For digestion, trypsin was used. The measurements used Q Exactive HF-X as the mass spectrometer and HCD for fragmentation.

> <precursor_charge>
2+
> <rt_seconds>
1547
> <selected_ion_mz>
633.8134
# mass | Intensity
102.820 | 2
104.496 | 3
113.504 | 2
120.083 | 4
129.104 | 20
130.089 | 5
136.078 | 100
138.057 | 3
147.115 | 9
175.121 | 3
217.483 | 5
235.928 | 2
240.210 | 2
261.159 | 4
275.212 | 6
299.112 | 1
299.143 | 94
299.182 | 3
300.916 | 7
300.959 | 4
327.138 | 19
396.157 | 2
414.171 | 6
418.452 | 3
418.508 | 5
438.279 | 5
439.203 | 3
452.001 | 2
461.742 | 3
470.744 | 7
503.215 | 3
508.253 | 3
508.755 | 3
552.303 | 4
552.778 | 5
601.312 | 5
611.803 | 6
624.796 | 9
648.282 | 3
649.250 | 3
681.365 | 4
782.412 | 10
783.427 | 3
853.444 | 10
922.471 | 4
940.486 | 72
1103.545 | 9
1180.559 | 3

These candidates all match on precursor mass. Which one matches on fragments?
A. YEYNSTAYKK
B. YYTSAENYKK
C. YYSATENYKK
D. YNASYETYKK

Option C. Looking at matched b and y ions, we get 4 for A, 9 for B, 11 for C and 4 for D.

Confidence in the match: firm, 99%
Assignments: y1 at 147.115 | y2 at 275.212 | y3 at 438.279 | y5 at 681.365 | y6 at 782.412 | y7 at 853.444 | y8 at 940.486 | y8 2+ at 470.744 | y9 at 1103.545 | b2 at 327.138 | b3 at 414.171 | y1-H2O at 129.104 | y1-NH3 at 130.089 | y8-H2O at 922.471 | y8-H2O 2+ at 461.742 | b3-H2O at 396.157 | a2 at 299.143 | prec-H2O 2+ at 624.796 | Y immonium at 136.078